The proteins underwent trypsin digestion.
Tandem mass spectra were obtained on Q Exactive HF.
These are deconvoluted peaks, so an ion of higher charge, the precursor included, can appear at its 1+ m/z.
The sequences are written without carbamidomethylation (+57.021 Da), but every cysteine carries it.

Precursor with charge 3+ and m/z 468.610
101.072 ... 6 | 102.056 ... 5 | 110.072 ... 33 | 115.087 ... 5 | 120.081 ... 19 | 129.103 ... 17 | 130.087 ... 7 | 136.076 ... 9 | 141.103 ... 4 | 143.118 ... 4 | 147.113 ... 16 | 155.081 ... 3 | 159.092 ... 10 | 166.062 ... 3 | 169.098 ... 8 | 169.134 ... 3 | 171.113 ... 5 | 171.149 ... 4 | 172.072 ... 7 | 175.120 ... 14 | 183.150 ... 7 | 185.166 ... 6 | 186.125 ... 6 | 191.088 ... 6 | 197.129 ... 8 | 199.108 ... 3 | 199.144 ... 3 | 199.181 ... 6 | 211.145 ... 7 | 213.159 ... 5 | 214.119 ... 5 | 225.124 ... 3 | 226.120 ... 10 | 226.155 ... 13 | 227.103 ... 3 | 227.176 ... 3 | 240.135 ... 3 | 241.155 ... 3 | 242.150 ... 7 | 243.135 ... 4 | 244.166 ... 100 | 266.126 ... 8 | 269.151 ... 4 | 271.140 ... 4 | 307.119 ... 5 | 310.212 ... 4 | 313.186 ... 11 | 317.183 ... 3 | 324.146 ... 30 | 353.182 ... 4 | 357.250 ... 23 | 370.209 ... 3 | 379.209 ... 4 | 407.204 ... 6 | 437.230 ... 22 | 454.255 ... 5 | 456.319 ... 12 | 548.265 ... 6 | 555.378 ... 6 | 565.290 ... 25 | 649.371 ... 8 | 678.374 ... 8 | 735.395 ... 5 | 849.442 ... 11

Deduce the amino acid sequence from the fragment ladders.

For the precursor at m/z 468.610 in charge state 3+, the neutral mass is 1402.808 Da.

Take water plus a proton (19.018) as the start and read the y series from the C-terminus:
y1 147.113: +128.095 = K
y2 244.166: +97.053 = P
y3 357.250: +113.084 = L/I
y4 456.319: +99.069 = V
End of the y ladder to MH+: 947.50 = residues not identified by this step

b series | from N-terminus | start H+ (1.007):
b2 324.146: +323.139 = a gap, perhaps H + W
b3 437.230: +113.084 = L/I
b4 565.290: +128.060 = Q
b5 678.374: +113.084 = L/I
b6 735.395: +57.021 = G
b7 849.442: +114.047 = N

Joining the ladders at b 849.442 and y 456.319: 99.06 = V

Result: {323.139}LQLGNVVLPK, incomplete where a mass is shown. Read L as L or I.

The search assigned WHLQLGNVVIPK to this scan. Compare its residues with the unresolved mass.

- WH: calculated 323.138, observed 323.139
Whole peptide: calculated 1402.809 Da, measured 1402.808.

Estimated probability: 99%
Assignments: [(244.166, "y(2)"), (110.072, "Imm-H"), (324.146, "b(2)"), (565.290, "b(4)"), (357.250, "y(3)"), (437.230, "b(3)"), (129.103, "y(1)-H2O"), (147.113, "y(1)"), (226.155, "y(2)-H2O"), (456.319, "y(4)"), (313.186, "int(NVV)"), (849.442, "b(7)"), (159.092, "Imm-W"), (678.374, "b(5)"), (130.087, "y(1)-NH3"), (211.145, "int(IP)"), (172.072, "int(GN)"), (183.150, "int(IP-CO)"), (242.150, "int(LQ)"), (548.265, "b(4)-NH3"), (186.125, "int(NV-CO)"), (101.072, "Imm-Q"), (185.166, "int(VI-CO)"), (171.113, "int(LG)"), (214.119, "int(NV)"), (213.159, "int(VI)"), (735.395, "b(6)"), (310.212, "int(VIP)"), (271.140, "int(GNV)"), (171.149, "int(VV-CO)"), (379.209, "int(HLQ)"), (143.118, "int(LG-CO)"), (199.144, "int(VV)"), (370.209, "int(GNVV)")]